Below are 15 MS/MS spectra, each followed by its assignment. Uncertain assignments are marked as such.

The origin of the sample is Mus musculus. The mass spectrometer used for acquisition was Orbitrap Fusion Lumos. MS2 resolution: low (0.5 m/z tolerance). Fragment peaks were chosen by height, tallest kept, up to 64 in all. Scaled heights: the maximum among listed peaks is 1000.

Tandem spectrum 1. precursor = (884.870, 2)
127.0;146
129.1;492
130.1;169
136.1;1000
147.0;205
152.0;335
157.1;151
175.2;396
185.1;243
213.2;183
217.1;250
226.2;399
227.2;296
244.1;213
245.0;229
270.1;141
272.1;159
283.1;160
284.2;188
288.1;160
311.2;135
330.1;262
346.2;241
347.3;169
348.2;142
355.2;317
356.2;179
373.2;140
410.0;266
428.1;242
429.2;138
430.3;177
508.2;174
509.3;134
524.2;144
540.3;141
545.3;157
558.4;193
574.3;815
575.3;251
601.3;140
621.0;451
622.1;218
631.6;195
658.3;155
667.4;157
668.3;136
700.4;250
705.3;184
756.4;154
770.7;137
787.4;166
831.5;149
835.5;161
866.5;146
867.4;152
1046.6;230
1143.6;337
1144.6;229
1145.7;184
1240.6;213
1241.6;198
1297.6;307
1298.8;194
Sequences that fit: unidentified
Neutral mass: 1767.725 Da

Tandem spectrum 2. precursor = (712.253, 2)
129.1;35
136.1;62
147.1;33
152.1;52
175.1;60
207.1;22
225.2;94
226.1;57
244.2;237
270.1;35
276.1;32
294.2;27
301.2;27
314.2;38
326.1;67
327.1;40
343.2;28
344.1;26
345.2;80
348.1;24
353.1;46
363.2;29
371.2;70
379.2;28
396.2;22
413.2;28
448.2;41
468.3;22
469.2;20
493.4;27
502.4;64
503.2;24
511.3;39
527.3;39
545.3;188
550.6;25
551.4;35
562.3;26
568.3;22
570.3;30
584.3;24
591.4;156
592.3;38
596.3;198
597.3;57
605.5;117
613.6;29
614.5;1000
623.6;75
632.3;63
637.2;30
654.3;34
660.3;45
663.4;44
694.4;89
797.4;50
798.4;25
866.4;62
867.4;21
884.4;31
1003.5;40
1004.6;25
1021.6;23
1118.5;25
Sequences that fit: not identified
Neutral mass: 1422.491 Da

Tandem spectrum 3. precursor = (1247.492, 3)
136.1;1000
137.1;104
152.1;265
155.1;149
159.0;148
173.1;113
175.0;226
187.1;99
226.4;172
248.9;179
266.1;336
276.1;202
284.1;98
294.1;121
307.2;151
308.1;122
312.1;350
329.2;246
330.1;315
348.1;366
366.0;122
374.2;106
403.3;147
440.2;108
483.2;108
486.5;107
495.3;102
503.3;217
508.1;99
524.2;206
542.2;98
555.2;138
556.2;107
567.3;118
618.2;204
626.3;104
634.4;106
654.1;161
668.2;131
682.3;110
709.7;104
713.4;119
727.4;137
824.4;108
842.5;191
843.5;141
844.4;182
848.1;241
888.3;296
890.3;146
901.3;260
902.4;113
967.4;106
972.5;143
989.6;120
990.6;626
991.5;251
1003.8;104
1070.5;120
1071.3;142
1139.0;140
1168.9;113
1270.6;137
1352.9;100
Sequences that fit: none found
Neutral mass: 3739.454 Da

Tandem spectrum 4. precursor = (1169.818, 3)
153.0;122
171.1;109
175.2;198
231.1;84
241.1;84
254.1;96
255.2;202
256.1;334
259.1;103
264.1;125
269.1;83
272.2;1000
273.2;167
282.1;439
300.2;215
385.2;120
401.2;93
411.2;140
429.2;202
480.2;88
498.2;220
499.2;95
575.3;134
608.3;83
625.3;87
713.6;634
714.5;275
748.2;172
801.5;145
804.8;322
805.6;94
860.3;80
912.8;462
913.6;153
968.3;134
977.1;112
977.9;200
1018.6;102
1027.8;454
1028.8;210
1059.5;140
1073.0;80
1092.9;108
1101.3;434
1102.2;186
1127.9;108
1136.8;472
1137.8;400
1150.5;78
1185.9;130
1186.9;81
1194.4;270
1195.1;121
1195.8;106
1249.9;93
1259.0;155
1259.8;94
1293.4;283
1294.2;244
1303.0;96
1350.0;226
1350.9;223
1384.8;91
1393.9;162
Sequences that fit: {"ST(ph)EES(ph)LSEDAFTESELS(ph)PIREELLSSEPR": "40%", "ST(ph)EESLS(ph)EDAFTESELS(ph)PIREELLSSEPR": "20%", "S(ph)TEES(ph)LSEDAFTESELS(ph)PIREELLSSEPR": "20%", "S(ph)TEESLS(ph)EDAFTESELS(ph)PIREELLSSEPR": "10%"}
Positional isomers that this scan does not fully resolve.
Organism: Mus musculus
Neutral mass: 3506.432 Da
What each peak is (first sequence):
b2-H3PO4+	171.1
y1+	175.2
a2+	241.1
y2-H2O+	254.1
b2+	269.1
y2+	272.2
b3-H3PO4+	300.2
y3+	401.2
b4-H3PO4+	429.2
y5+	575.3
y10++	608.3
y12++	713.6
y7+	801.5
y14-H3PO4++	804.8
y16-H3PO4++	912.8
y17-H3PO4++	977.1
y18-H3PO4++	1027.8
y9+	1059.5
y19-H3PO4++	1101.3
y19++	1150.5
y20++	1185.9

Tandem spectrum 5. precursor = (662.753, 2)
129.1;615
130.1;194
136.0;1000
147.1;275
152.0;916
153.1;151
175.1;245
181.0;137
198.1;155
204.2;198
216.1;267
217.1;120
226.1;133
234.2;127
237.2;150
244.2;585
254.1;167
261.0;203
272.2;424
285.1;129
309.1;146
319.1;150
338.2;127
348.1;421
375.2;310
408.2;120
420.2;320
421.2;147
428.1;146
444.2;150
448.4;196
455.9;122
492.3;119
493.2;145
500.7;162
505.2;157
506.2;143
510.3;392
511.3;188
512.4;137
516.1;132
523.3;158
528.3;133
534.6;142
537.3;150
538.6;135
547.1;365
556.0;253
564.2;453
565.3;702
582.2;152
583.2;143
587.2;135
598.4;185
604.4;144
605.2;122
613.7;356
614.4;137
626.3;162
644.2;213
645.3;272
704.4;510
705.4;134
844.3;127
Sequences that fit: {"KSS(ph)GT(ph)PTMNGGK": "75%", "KS(ph)SGT(ph)PTMNGGK": "20%"}
Positional isomers that this scan does not fully resolve.
Organism: Mus musculus
Neutral mass: 1323.491 Da
What each peak is (first sequence):
y1-H2O+	129.1
y1+	147.1
b2-H2O+	198.1
y2+	204.2
b2+	216.1
y3-NH3+	244.2
y3+	261.0
b3-H3PO4+	285.1
y4+	375.2
y5+	506.2
p-H3PO4++	613.7
y7+	704.4
y7+ isotope	705.4
y9-H3PO4+	844.3

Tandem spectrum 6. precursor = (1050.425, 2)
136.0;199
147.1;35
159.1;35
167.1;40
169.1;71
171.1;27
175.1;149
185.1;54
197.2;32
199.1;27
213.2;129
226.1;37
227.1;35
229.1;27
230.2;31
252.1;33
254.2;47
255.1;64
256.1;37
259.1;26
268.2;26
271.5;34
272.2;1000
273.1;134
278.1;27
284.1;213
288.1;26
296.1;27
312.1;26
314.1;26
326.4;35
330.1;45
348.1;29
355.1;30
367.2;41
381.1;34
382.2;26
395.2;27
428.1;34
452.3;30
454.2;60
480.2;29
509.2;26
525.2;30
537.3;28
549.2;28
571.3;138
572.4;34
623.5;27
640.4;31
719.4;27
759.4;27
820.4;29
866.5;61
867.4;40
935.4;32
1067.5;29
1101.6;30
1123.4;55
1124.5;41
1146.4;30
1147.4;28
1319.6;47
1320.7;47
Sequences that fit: {"TSLPDAPVGMS(ph)PES(ph)PSDPR": "35%", "TS(ph)LPDAPVGMSPES(ph)PSDPR": "30%", "T(ph)SLPDAPVGMSPES(ph)PSDPR": "15%", "TS(ph)LPDAPVGMS(ph)PESPSDPR": "5%"}
Positional isomers that this scan does not fully resolve.
Organism: Mus musculus
Neutral mass: 2098.835 Da
What each peak is (first sequence):
b2-H2O+	171.1
y1+	175.1
y2-H2O+	254.2
y2-NH3+	255.1
y2+	272.2
b3-H2O+	284.1
b4-H2O+	381.1
y5+	571.3
y5+ isotope	572.4
y6-H3PO4+	640.4
b9-H2O+	820.4
y8-H3PO4+	866.5
y11+	1319.6

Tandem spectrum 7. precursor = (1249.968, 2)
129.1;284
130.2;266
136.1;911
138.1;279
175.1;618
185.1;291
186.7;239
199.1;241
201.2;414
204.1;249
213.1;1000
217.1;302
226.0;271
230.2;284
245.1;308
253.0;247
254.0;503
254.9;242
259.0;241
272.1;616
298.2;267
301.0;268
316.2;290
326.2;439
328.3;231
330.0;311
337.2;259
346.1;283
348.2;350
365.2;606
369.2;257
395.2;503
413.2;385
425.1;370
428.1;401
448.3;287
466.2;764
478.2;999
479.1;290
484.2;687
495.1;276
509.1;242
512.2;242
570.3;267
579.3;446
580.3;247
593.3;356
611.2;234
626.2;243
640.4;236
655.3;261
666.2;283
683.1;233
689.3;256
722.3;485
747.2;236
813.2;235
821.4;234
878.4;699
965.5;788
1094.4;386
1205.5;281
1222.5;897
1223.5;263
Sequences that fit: {"SS(ph)DPDLS(ph)VNSDQESGVEDLSCR": "55%", "S(ph)SDPDLS(ph)VNSDQESGVEDLSCR": "20%", "SS(ph)DPDLSVNS(ph)DQESGVEDLSCR": "10%", "S(ph)SDPDLSVNS(ph)DQESGVEDLSCR": "5%"}
Positional isomers that this scan does not fully resolve.
Organism: Mus musculus
Neutral mass: 2497.921 Da
What each peak is (first sequence):
y1+	175.1
b3-H3PO4+	272.1
y3+	365.2
b4-H3PO4+	369.2
y4+	478.2
y4+ isotope	479.1
b5-H3PO4+	484.2
y5+	593.3
y6+	722.3
y7+	821.4
y8+	878.4
y9+	965.5
y10+	1094.4
y11-NH3+	1205.5
y11+	1222.5
y11+ isotope	1223.5

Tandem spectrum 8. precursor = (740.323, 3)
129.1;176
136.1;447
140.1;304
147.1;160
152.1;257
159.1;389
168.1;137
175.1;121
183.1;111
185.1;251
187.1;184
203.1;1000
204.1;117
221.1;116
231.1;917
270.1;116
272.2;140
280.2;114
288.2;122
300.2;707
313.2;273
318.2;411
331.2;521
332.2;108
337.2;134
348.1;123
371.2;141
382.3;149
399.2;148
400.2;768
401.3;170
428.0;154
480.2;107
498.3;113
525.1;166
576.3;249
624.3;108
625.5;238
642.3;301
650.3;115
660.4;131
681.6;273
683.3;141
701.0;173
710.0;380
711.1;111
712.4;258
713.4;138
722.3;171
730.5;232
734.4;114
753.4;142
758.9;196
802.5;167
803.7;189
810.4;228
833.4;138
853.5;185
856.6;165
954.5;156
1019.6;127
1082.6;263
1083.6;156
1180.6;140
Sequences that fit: {"TESVTSGPLS(ph)PEGSPSKS(ph)PSK": "90%"}
Mods: phosphorylation on S10 and phosphorylation on S18
Organism: Mus musculus
Neutral mass: 2217.947 Da
Order taken from the database: T1-E2, V4-S10, P11-E12, G13-S14, S16-K17, P19-S20
What each peak is:
y1-H2O+	129.1
y1+	147.1
a2+	203.1
b2+	231.1
b3-H2O+	300.2
y3-H2O+	313.2
b3+	318.2
y3+	331.2
b4-H2O+	399.2
y4-H3PO4+	400.2
y4-H3PO4+ isotope	401.3
y4-H2O+	480.2
y4+	498.3
b12-H2O++	624.3
y12-H3PO4++	625.5
y7-H3PO4+	712.4
y6+	713.4
p-H2O+++	734.4
y15-H3PO4++	758.9
y16-H3PO4++	802.5
y7+	810.4
y9-H3PO4+	856.6
y9+	954.5
y11-H3PO4+	1082.6
y11+	1180.6

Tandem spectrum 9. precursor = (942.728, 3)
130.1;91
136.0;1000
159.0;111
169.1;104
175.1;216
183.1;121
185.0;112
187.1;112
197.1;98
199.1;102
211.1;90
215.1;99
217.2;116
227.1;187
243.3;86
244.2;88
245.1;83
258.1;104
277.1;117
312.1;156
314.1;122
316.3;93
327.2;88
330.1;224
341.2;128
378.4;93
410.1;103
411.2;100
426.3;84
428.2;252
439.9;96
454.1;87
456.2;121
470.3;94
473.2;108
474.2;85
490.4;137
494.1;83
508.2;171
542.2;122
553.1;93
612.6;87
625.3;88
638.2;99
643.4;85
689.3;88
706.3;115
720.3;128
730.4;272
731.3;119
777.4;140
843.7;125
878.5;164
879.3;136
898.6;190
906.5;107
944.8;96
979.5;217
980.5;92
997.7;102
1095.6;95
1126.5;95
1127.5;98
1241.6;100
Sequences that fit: unknown
Neutral mass: 2825.162 Da

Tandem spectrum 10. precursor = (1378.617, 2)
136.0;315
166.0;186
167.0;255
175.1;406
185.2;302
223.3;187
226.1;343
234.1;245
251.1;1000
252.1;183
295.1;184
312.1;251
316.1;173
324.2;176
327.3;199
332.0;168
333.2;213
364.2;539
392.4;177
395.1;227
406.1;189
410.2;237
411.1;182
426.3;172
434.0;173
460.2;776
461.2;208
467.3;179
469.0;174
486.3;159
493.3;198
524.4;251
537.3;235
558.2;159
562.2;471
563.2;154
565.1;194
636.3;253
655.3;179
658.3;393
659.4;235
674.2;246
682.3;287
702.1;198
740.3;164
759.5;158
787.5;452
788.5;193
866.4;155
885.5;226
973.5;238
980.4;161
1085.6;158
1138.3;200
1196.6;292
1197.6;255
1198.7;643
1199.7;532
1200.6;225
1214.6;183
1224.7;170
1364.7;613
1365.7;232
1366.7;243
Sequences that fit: {"LHLES(ph)PQPSPQPS(ph)PQGAGNVDVWR": "80%", "LHLES(ph)PQPS(ph)PQPSPQGAGNVDVWR": "10%", "LHLESPQPS(ph)PQPS(ph)PQGAGNVDVWR": "5%"}
Positional isomers that this scan does not fully resolve.
Organism: Mus musculus
Neutral mass: 2755.219 Da
What each peak is (first sequence):
y1+	175.1
a2+	223.3
b2+	251.1
b3+	364.2
y3+	460.2
y3+ isotope	461.2
b4+	493.3
y4-NH3+	558.2
b5-H3PO4+	562.2
b5-H3PO4+ isotope	563.2
y5+ or y12-H2O++	674.2
b7-H3PO4+	787.5
b7+	885.5
y9+	973.5
b11-H3PO4+	1196.6
b11-H3PO4+ isotope	1197.6
y11+ or b22++	1198.7
y13-H3PO4+	1364.7

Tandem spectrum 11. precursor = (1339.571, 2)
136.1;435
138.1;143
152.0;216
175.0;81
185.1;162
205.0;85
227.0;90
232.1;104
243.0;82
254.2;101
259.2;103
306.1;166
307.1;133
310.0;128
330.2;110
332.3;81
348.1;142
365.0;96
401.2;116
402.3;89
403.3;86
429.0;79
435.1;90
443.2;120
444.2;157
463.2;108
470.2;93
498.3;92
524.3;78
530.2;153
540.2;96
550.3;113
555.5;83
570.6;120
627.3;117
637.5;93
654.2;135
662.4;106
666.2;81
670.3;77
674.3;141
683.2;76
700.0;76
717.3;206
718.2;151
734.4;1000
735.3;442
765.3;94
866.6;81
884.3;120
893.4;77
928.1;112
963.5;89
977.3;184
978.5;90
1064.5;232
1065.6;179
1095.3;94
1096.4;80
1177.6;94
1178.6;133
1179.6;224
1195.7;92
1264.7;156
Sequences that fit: {"SPSEESTTTTS(ph)PESISGSVPSSGSSGR": "60%", "SPSEESTTTT(ph)SPESISGSVPSSGSSGR": "10%", "SPSEESTTT(ph)TSPESISGSVPSSGSSGR": "10%", "SPSEESTT(ph)TTSPESISGSVPSSGSSGR": "5%"}
Positional isomers that this scan does not fully resolve.
Organism: Mus musculus
Neutral mass: 2677.127 Da
What each peak is (first sequence):
y1+	175.0
b2+	185.1
y2+	232.1
b3-H2O+	254.2
b4+	401.2
y5+	463.2
b5+	530.2
y6+	550.3
y8-NH3+	717.3
y8+	734.4
y8+ isotope	735.3
y11+	977.3
y11+ isotope	978.5
y12+	1064.5
y12+ isotope	1065.6
y13+	1177.6
y14+	1264.7

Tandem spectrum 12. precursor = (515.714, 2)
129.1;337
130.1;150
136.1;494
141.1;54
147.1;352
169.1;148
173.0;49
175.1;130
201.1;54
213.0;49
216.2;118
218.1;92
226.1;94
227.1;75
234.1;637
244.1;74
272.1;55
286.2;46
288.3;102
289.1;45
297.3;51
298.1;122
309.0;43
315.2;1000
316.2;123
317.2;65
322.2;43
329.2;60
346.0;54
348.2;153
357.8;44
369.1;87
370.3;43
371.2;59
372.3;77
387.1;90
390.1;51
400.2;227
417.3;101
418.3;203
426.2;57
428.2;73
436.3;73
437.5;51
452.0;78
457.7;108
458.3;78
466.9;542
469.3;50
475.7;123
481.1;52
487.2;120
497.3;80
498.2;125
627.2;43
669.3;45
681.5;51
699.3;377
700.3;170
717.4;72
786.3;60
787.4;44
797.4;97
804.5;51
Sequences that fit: {"SRSSS(ph)PDSK": "80%", "SRSS(ph)SPDSK": "10%"}
Positional isomers that this scan does not fully resolve.
Organism: Mus musculus
Neutral mass: 1029.413 Da
What each peak is (first sequence):
y1-H2O+	129.1
y1+	147.1
a2+ or y2-H2O+	216.2
b2-H2O+	226.1
y2+	234.1
b4-H2O+	400.2
b4+	418.3
y4-H2O+	428.2
p-H3PO4++	466.9
b5-H3PO4+	487.2
b7-H3PO4+	699.3
b8-H3PO4+	786.3
b7+	797.4

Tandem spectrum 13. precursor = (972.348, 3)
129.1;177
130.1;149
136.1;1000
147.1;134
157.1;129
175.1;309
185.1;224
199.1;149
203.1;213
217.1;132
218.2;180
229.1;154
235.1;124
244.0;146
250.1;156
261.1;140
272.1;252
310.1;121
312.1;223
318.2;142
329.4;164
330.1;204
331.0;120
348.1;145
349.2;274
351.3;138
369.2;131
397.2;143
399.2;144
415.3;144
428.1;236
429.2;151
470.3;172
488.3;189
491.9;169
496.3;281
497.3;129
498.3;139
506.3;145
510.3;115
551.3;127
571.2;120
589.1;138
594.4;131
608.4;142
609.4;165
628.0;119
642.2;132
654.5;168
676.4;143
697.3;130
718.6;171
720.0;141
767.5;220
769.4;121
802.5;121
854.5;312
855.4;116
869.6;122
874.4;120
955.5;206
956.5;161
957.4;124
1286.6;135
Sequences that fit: no confident match
Neutral mass: 2914.022 Da

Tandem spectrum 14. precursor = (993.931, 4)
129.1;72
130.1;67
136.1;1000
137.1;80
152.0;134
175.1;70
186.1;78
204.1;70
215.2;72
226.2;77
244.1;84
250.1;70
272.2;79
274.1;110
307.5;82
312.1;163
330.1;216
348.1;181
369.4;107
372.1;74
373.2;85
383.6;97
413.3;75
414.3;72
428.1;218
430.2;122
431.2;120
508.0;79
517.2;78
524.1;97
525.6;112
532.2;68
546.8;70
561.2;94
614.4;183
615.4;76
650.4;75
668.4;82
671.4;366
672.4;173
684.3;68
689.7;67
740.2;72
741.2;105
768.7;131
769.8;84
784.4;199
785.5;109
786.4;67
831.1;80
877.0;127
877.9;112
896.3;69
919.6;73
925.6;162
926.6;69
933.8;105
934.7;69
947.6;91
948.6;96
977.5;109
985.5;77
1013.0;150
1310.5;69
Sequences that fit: none found
Neutral mass: 3971.695 Da

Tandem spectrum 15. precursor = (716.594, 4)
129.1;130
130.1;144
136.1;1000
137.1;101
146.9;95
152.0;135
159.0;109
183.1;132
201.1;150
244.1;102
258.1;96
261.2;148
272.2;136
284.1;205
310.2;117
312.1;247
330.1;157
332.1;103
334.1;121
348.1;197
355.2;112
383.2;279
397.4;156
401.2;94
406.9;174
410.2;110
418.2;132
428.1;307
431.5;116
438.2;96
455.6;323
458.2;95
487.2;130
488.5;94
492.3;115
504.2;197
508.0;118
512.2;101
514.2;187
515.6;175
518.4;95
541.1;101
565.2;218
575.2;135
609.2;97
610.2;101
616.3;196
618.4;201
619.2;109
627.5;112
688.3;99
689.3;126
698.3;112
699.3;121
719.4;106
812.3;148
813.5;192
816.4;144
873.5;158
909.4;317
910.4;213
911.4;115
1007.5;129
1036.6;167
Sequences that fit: {"EAEALLQSMGLTTDSPIVPPPMS(ph)PSSK": "99%"}
Mods: phosphorylation on S23
Organism: Mus musculus
Neutral mass: 2862.347 Da
Order taken from the database: E1-A2, A4-L5, Q7-V18, P21-S23, P24-S26
What each peak is:
y1-H2O+	129.1
y1-NH3+	130.1
y1+	146.9
b2-H2O+	183.1
b2+	201.1
b3-H2O+	312.1
b3+	330.1
b4-H2O+	383.2
b4+ or y4-NH3+	401.2
y4+	418.2
y8++ or y9-H3PO4++	455.6
b5+	514.2
y6-H3PO4+	618.4
b6+	627.5
y6-H2O+	698.3
y6-NH3+	699.3
y7+	813.5
y9-H3PO4+	909.4
y9+	1007.5